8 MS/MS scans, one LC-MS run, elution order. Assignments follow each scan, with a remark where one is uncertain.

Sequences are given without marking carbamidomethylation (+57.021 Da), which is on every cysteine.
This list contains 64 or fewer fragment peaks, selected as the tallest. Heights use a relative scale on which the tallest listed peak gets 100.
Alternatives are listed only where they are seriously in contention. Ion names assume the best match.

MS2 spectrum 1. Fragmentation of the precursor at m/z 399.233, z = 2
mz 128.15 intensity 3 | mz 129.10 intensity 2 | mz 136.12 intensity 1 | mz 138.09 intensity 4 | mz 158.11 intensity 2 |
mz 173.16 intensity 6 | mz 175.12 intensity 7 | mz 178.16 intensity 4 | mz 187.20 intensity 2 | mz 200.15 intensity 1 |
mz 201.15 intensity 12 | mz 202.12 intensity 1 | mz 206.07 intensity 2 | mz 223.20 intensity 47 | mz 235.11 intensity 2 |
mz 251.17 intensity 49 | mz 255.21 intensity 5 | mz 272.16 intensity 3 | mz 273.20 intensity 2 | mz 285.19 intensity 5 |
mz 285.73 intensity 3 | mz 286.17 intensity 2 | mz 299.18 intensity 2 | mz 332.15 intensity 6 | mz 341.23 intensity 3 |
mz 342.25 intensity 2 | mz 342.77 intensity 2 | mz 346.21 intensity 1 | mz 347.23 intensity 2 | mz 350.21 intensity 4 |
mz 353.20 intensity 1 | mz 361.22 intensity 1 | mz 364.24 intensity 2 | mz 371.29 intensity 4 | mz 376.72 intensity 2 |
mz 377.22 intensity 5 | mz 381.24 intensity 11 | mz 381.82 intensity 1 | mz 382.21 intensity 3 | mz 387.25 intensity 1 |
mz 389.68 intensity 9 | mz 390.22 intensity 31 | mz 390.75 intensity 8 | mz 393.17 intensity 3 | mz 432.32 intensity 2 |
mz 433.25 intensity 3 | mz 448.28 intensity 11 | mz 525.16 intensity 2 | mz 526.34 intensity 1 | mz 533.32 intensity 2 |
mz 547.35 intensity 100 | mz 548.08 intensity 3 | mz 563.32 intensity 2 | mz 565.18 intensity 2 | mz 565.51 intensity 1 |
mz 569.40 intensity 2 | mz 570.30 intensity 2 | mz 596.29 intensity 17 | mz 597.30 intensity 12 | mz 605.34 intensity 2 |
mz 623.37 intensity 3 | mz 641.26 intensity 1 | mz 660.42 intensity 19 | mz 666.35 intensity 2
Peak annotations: 158.11: y1-NH3; 175.12: y1; 223.20: a2; 251.17: b2; 332.15: b3-H2O; 350.21: b3; 390.22: prec-H2O²⁺; 448.28: y4; 547.35: y5; 605.34: b6-H2O; 623.37: b6; 660.42: y6
Peptide call: HIVSSVR
Match probability: 80%
Other contenders: another sequence or form (confidence 20%)

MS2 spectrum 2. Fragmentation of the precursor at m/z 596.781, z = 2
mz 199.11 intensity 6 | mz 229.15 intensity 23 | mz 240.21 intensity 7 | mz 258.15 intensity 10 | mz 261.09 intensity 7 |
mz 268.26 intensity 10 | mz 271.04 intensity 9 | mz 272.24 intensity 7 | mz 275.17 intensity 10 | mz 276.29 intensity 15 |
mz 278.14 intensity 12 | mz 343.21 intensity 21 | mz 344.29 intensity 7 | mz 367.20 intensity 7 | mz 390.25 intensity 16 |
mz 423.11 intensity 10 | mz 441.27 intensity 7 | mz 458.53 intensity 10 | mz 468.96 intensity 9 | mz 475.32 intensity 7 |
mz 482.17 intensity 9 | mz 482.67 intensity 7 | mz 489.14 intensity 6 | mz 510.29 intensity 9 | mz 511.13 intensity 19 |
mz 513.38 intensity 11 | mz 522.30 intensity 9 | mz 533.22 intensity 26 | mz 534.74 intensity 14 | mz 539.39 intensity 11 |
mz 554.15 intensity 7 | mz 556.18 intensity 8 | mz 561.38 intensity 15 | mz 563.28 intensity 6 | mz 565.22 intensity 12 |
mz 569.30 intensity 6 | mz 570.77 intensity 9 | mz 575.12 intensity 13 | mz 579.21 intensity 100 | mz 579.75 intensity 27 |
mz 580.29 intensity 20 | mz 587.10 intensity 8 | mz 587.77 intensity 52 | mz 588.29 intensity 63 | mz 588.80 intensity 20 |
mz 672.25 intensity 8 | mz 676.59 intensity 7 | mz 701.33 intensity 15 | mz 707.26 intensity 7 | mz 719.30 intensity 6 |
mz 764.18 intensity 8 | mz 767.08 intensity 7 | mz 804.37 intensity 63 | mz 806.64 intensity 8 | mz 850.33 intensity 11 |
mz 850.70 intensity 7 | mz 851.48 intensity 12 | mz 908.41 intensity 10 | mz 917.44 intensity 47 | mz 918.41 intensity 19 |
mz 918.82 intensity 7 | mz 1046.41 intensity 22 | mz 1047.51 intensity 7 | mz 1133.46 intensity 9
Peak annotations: -
Peptide call: not identified

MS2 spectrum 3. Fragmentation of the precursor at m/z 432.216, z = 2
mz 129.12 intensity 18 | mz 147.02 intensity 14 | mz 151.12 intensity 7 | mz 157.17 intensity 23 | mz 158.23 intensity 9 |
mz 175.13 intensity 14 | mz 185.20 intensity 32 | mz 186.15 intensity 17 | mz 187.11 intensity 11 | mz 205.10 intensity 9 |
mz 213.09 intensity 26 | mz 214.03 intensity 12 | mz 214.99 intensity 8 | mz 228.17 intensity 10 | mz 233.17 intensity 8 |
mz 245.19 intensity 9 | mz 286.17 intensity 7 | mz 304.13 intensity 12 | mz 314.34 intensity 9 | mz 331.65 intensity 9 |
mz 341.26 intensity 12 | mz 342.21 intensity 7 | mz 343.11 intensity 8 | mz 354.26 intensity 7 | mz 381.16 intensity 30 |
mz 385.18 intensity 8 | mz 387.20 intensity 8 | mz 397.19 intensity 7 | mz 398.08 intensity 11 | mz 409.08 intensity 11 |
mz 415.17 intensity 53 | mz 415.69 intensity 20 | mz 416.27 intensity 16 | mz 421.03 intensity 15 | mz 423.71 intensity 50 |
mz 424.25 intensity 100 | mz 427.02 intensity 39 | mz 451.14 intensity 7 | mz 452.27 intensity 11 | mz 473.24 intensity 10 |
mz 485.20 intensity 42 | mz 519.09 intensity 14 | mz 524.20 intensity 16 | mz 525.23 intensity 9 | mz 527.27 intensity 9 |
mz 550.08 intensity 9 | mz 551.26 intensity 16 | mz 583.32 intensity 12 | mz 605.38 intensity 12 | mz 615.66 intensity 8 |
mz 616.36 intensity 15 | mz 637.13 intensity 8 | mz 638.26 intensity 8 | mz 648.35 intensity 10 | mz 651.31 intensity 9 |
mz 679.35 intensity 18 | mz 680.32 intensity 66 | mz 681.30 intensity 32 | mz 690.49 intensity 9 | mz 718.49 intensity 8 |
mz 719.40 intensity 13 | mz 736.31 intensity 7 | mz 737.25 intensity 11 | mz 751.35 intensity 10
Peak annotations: -
Peptide call: none found

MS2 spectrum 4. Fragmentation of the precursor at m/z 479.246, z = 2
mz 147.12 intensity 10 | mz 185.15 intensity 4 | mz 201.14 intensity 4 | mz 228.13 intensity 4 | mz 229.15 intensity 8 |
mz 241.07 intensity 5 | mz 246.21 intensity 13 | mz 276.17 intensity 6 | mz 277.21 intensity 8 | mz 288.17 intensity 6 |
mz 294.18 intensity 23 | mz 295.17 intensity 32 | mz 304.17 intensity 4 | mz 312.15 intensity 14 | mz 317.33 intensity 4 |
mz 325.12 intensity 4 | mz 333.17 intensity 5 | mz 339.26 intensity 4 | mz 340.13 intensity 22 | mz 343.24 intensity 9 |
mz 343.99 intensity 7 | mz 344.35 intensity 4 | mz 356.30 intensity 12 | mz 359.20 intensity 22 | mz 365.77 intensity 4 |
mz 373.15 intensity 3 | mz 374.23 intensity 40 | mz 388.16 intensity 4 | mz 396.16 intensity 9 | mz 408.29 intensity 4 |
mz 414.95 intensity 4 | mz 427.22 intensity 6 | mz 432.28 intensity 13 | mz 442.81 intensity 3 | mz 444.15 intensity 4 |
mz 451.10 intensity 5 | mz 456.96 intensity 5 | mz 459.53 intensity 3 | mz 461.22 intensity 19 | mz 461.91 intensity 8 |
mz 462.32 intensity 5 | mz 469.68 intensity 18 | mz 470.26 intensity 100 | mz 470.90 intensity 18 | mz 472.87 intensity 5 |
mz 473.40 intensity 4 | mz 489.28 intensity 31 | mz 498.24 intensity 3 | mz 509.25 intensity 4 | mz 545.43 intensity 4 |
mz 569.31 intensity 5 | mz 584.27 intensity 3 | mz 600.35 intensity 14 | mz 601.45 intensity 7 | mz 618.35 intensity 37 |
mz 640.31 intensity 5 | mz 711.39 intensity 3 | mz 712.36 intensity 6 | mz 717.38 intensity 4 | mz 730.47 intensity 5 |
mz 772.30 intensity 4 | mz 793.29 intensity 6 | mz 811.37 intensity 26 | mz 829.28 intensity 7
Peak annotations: -
Peptide call: unassigned

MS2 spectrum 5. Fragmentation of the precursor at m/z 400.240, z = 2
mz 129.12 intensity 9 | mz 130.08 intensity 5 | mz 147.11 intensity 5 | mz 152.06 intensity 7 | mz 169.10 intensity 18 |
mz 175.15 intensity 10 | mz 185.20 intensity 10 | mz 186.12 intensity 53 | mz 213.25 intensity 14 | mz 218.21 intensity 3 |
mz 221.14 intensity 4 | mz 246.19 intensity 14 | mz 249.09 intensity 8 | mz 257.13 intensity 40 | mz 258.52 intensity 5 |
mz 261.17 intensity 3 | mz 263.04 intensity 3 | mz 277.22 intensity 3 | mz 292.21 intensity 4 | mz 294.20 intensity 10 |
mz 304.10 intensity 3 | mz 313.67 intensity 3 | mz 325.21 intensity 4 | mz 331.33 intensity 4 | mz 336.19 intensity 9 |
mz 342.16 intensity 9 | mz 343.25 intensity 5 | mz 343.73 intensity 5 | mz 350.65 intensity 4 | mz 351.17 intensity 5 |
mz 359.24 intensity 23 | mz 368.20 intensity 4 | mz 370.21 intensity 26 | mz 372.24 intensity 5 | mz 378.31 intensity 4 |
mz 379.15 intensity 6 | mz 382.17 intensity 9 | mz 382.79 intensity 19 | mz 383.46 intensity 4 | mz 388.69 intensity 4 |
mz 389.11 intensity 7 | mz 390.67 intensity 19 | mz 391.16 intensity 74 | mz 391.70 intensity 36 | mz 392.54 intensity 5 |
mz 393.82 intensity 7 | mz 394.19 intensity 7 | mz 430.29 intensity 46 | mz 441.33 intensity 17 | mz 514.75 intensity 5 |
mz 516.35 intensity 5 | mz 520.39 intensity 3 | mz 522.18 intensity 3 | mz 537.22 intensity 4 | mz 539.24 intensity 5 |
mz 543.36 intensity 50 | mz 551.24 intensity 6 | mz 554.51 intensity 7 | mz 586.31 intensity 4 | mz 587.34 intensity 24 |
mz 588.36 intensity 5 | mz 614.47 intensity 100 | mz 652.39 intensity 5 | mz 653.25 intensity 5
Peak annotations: 169.10: b2-NH3; 175.15: y1; 186.12: b2; 246.19: y2; 257.13: b3; 342.16: y3-NH3 or a4; 359.24: y3; 370.21: b4; 391.16: prec-H2O²⁺; 430.29: y4; 441.33: b5; 543.36: y5; 614.47: y6
Peptide call: GQALALAR
Match probability: 90%
Other contenders: GAQLALAR (confidence 5%)
Mods: none | Chemical formula: C34H62N12O10 | Share of listed intensity explained: 58%

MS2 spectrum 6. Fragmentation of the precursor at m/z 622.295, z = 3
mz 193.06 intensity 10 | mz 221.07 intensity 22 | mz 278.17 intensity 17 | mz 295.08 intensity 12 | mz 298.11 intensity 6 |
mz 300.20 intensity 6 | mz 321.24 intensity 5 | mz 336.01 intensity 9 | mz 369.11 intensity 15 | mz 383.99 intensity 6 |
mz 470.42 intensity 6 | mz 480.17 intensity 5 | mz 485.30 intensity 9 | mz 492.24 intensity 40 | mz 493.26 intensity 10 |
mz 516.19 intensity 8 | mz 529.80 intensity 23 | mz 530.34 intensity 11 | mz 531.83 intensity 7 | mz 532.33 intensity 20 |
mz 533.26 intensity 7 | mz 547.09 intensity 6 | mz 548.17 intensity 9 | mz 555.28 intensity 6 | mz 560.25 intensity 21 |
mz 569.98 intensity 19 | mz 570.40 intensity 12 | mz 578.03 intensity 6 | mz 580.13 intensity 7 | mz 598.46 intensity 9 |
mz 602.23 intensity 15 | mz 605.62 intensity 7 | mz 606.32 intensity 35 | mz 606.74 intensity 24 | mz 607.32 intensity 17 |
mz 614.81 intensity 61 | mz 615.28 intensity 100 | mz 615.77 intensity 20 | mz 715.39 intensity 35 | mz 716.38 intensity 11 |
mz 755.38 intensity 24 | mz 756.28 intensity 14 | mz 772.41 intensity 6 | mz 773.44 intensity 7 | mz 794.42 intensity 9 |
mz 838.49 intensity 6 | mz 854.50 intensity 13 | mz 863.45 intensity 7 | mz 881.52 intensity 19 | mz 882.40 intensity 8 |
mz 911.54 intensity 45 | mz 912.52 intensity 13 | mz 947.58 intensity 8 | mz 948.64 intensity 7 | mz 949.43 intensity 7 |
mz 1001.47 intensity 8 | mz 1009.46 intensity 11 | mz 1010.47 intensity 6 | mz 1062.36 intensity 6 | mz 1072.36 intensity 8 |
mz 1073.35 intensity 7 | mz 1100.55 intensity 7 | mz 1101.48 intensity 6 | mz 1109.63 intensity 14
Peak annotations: -
Peptide call: unidentified

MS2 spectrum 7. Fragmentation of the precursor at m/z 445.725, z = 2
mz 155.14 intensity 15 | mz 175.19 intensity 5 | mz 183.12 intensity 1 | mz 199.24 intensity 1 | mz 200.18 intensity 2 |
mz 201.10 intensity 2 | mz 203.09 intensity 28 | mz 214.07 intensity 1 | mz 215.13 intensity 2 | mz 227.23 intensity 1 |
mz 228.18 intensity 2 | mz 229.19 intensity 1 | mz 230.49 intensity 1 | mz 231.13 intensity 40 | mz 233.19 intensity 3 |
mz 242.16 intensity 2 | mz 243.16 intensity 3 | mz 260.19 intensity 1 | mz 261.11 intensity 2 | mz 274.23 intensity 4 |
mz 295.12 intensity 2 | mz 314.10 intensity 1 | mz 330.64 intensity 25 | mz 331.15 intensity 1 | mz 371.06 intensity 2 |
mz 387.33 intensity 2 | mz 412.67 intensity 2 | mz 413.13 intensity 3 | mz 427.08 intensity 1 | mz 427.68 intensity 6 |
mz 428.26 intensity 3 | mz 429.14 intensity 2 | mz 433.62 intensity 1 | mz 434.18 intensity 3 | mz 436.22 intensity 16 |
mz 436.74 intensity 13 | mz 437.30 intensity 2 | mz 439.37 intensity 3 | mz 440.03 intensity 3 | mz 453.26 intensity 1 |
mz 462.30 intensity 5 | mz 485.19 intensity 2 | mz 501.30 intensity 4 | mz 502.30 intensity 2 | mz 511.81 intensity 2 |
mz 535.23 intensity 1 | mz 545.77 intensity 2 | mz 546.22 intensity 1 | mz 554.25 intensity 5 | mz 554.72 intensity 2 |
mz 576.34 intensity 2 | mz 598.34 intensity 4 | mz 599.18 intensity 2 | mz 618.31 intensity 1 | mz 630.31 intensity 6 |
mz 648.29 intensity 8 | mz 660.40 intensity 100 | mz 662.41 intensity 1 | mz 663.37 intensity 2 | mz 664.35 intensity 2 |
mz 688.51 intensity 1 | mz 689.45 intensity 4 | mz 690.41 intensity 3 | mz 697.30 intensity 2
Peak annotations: -
Peptide call: no reliable match

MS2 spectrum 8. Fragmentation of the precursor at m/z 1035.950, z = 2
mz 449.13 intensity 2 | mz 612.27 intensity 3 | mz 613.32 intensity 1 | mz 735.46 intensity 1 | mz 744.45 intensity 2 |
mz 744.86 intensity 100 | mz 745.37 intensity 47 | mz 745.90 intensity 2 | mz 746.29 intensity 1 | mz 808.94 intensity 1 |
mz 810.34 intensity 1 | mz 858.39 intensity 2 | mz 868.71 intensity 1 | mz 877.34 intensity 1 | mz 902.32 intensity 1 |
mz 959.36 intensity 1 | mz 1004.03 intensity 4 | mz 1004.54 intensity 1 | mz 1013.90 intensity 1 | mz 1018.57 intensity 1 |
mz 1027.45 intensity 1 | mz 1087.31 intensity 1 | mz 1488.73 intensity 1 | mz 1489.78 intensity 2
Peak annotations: -
Peptide call: not identified

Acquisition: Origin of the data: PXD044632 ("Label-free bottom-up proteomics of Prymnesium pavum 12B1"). Derived from Prymnesium parvum. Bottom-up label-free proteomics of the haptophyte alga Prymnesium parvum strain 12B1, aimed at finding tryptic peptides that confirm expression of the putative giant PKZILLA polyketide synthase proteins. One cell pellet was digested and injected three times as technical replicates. Conditions of this sample: strain: 12B1; material: lyophilized cell pellet; extract: tryptic peptides (urea/SDS lysate). Peptides were generated by digestion with trypsin. For these measurements the instrument was Orbitrap Fusion and fragmentation was done by CID. Fragments were measured at unit resolution, so match them within 0.5 m/z.